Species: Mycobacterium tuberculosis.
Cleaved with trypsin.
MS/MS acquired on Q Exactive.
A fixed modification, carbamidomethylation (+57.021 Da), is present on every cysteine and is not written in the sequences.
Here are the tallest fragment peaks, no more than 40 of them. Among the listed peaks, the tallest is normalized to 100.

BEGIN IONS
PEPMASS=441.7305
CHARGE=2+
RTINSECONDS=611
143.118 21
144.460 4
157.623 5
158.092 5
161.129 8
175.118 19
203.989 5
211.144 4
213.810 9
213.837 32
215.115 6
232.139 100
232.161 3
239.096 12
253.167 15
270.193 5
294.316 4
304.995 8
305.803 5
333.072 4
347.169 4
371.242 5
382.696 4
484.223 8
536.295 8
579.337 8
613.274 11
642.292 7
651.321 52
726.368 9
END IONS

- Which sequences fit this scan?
  LREHDGR
Conf.: 99%
Lower-ranked matches: none

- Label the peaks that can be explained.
  232.139: y_2, 651.321: b_5, 175.118: y_1, 253.167: b_2-NH3, 613.274: y_5, 484.223: y_4, 536.295: b_4, 215.115: y_2-NH3, 371.242: a_3, 158.092: y_1-NH3, 270.193: b_2, 347.169: y_3

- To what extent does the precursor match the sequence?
  The error is -0.4 ppm relative to the theoretical m/z of 441.7307.

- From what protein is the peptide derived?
  Bifunctional protein PyrR (pyrR, P9WHK3), residues 180 to 186.

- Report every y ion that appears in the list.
  y1, y2, y3, y4 and y5.

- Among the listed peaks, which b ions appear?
  b2, b4 and b5.